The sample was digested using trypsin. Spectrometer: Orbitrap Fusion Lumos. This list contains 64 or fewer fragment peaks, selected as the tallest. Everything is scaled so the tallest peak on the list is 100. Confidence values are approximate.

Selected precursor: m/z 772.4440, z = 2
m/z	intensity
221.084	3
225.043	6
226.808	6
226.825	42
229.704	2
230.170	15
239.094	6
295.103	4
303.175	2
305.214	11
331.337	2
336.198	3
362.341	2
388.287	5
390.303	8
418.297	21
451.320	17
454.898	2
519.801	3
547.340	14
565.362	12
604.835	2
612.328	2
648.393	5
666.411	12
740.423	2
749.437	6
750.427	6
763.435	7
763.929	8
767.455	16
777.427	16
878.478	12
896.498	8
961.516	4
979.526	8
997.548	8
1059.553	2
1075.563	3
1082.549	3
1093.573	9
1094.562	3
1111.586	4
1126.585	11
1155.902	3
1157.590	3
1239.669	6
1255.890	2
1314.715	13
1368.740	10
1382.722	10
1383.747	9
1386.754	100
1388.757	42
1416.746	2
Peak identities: y1 at 451.320; y2 at 565.362; y3 at 666.411; y4 at 767.455; y5 at 896.498; y6 at 997.548; y7 at 1126.585; b1 at 418.297; b2 at 547.340; b3 at 648.393; b4 at 777.427; b5 at 878.478; b6 at 979.526; b7 at 1093.573; y4-NH3 at 750.427; b6-H2O at 961.516; b7-H2O at 1075.563; a1 at 390.303; a4 at 749.437; precursor-H2O++ at 763.435; precursor-NH3++ at 763.929; whole tag at 305.214
Proposed peptide: (tmtpro)-LQ(deam)TETTNK(tmtpro)
Reliability: confident, 99%
PTMs: a TMTpro tag on the N-terminus, deamidation on Q2 and a TMTpro tag on K8 | Molecular formula: C54[13C]14H116N12[15N]4O23 | Precursor error: -1.0 ppm | Share of listed intensity explained: 41% | Precursor neutral mass: 1542.873 Da